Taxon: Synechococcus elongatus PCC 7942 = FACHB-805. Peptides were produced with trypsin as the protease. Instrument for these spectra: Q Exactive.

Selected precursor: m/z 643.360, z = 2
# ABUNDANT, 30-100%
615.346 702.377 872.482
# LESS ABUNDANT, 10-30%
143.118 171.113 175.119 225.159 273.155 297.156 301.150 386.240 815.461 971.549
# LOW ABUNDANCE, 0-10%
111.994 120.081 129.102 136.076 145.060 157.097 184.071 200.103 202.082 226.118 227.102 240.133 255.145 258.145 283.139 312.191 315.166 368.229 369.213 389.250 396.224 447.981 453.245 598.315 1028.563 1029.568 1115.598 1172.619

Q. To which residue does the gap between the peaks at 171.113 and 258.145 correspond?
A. Gap 87.032: serine (S), residue mass 87.032.

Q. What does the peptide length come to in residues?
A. 13 residues in total.

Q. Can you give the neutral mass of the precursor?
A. The value is 1284.705 Da, the product of (m/z − 1.00728) and 2.

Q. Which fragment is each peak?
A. 175.12 is y1 +R | 389.25 is y3 +TL | 615.35 is y5 +PE | 702.38 is y6 +S | 815.46 is y7 +L | 872.48 is y8 +G | 971.55 is y9 +V | 1028.56 is y10 +G | 1115.60 is y11 +S | 1172.62 is y12 +G | 171.11 is b2 +LG | 258.15 is b3 +S | 315.17 is b4 +G | 598.32 is y5-NH3 | 240.13 is b3-H2O | 297.16 is b4-H2O | 396.22 is b5-H2O | 453.25 is b6-H2O | 143.12 is a2 | 129.10 is internal-GV-CO | 145.06 is internal-GS | 157.10 is internal-GV | 184.07 is internal-GSG-H2O | 202.08 is internal-GSG | 227.10 is internal-PE | 301.15 is internal-GSGV | 1029.57 is y10 M+1

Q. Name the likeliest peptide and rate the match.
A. {"LGSGVGLSPETLR": 0.99}